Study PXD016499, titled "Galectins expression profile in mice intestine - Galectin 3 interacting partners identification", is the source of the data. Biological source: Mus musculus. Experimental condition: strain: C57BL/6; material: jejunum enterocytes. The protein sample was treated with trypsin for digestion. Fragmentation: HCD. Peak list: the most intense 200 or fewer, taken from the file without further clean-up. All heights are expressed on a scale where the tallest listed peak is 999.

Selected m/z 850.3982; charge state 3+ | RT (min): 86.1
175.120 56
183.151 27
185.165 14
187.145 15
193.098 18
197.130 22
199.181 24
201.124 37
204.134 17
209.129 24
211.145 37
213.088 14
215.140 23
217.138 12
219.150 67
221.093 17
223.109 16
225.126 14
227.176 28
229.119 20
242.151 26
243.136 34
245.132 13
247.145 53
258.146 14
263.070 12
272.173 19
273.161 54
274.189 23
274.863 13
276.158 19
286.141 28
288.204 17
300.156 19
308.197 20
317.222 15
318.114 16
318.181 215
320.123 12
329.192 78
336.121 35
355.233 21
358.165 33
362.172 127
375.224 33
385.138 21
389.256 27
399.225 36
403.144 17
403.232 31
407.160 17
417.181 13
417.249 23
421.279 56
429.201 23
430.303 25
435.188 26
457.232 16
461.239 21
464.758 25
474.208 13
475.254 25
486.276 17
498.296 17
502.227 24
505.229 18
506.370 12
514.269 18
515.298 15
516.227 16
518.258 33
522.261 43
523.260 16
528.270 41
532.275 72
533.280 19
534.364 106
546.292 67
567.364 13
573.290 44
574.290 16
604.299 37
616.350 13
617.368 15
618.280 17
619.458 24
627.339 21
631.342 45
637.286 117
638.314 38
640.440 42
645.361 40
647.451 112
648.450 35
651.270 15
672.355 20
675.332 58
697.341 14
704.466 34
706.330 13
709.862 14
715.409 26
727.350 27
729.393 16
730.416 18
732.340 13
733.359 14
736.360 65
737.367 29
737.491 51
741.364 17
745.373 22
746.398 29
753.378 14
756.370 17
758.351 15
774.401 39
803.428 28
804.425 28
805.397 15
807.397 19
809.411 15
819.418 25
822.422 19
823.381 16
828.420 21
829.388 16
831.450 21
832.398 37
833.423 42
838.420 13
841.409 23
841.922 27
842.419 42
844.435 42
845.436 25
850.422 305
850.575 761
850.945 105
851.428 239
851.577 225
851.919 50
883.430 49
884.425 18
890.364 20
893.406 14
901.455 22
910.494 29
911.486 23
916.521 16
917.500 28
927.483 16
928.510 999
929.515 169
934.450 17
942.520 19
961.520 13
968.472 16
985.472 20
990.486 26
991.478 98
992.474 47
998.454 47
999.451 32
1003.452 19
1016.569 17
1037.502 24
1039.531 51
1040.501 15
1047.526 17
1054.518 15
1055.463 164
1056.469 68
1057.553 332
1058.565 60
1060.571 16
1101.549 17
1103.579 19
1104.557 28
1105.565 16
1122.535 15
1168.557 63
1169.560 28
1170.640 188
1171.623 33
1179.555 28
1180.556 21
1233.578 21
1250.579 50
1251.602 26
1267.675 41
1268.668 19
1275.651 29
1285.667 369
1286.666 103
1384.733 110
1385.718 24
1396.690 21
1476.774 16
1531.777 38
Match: ILQSSSEVGYDAMLGDFVN(deam)M(ox)VEK, very likely, 90%
Formula: C110H173N25O40S2
Intensity explained: 15%
Bond coverage: 16 of 22
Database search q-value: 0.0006
Taxon: Mus musculus
Observed mass: 2548.173 Da
Stretches of unproven order: S4-E7, Y10-D11, E22-K23
Peaks accounted for: {"1055.463": "y9", "637.286": "y5", "991.478": "y9-64", "1056.469": "y9 13C", "736.360": "y6", "1168.557": "y10", "1250.579": "b12", "883.430": "y7", "998.454": "y8", "992.474": "y9-64 13C", "573.290": "y5-64", "522.261": "y4", "844.435": "b8", "375.224": "y3", "999.451": "y8 13C", "737.367": "y6 13C", "227.176": "b2", "1169.560": "y10 13C", "1104.557": "y10-64", "1179.555": "b11", "727.350": "b7-18", "845.436": "b8 13C", "199.181": "a2", "745.373": "b7", "901.455": "b9", "1233.578": "b12-17", "1180.556": "b11 13C", "355.233": "b3", "672.355": "y6-64", "276.158": "y2", "884.425": "y7 13C", "505.229": "y4-17", "934.450": "y8-64", "1105.565": "y10-64 13C", "574.290": "y5-64 13C", "523.260": "y4 13C", "258.146": "y2-18"}